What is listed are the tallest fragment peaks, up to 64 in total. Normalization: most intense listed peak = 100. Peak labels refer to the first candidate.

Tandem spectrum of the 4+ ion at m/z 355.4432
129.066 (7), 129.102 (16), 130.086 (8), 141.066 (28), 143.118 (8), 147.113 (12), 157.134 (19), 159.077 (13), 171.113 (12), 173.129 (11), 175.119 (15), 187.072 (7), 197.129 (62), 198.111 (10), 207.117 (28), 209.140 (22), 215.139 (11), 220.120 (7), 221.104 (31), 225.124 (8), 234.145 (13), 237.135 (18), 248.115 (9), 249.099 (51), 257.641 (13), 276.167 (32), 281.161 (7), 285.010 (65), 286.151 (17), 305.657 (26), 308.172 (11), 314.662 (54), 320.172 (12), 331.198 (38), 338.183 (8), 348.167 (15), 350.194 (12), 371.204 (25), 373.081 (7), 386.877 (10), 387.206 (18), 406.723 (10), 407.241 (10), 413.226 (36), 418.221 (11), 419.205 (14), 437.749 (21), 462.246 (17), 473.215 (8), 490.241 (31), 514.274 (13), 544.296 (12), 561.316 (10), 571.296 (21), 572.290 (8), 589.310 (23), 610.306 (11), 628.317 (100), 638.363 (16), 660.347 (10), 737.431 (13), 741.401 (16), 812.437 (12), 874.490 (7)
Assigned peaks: internal GT-H2O (141.066), internal VA-CO (143.118), internal GT (159.077), internal VA (171.113), y1 (175.119), y3-H2O²⁺ (198.111), y3²⁺ (207.117), internal HV-CO (209.140), a2 (215.139), b2-H2O (225.124), internal HV (237.135), y4²⁺ (257.641), y2 (276.167), y5²⁺ (286.151), y6-H2O²⁺ (305.657), internal HVA (308.172), y6²⁺ (314.662), y10³⁺ (350.194), y7²⁺ (371.204), y8²⁺ (406.723), y3 (413.226), b4-H2O (490.241), y4 (514.274), y5 (571.296), b5-H2O (589.310), y6-H2O (610.306), y6 (628.317), b6-H2O (660.347), y7 (741.401), y8 (812.437)
Best candidate: ELQHVALGGTHTR, 99%
Modified residues: none | Calculated monoisotopic mass: 1417.7426 Da | Intensity explained: 53% | Bond coverage: 9 of 12 | Residues whose order the peaks leave open: E1-Q3, H4-V5

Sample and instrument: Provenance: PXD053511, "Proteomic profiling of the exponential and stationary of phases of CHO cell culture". Taxon: Cricetulus griseus. The sample: strain: CHO-K1GS (non-antibody producing); material: cell pellet; medium: CD FortiCHO with 4 mM L-glutamine; treatment: cycloheximide before harvest; dose: 100 µg/ml for 5 min; time: 96 h (exponential phase). The peptides come from proteins digested with trypsin. For these measurements the instrument was Orbitrap Eclipse and fragmentation was done by HCD.